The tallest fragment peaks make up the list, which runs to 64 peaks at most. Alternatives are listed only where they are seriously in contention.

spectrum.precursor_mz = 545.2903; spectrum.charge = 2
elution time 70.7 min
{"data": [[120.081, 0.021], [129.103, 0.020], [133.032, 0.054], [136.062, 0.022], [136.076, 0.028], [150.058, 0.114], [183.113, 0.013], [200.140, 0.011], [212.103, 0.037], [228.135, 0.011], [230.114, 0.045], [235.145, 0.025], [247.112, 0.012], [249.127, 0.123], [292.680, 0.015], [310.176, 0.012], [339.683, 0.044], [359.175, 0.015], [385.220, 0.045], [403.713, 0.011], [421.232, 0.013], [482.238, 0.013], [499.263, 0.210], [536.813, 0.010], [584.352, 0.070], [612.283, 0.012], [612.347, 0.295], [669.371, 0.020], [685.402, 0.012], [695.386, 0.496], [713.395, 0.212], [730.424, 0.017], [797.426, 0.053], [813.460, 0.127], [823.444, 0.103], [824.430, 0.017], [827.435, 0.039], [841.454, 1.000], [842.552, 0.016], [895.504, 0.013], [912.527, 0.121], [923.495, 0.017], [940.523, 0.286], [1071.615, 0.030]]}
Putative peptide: RLDNITQVM
Assignment confidence: 99%
Mods: none
Elemental formula: C45H80N14O15S
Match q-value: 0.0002
Protein match: Sestrin-3 (SESN3, P58005)
Protein positions: 71-79
Stretches of unproven order: R1-D3
Peak labels: 150.058 is y1; 200.140 is int(NI-CO); 212.103 is int(TQ-H2O); 228.135 is int(NI); 230.114 is int(TQ); 249.127 is y2; 359.175 is y3-H2O; 385.220 is b3; 421.232 is b7²⁺; 482.238 is b4-NH3; 499.263 is b4; 584.352 is a5; 612.347 is b5; 685.402 is a6; 695.386 is b6-H2O; 713.395 is b6; 813.460 is a7; 823.444 is b7-H2O; 824.430 is b7-NH3; 841.454 is b7; 912.527 is a8; 923.495 is b8-NH3; 940.523 is b8

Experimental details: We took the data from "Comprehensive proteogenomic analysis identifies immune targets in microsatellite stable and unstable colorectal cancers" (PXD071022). Organism(s): Homo sapiens. Experimental condition: material: primary tumor tissue (colon); clinical group: gastrointestinal stromal tumor; extract: HLA class I peptides (W6/32 immunoprecipitation). The peptides under study were measured in the absence of a protease digestion step. Note that the instrument was Orbitrap Ascend.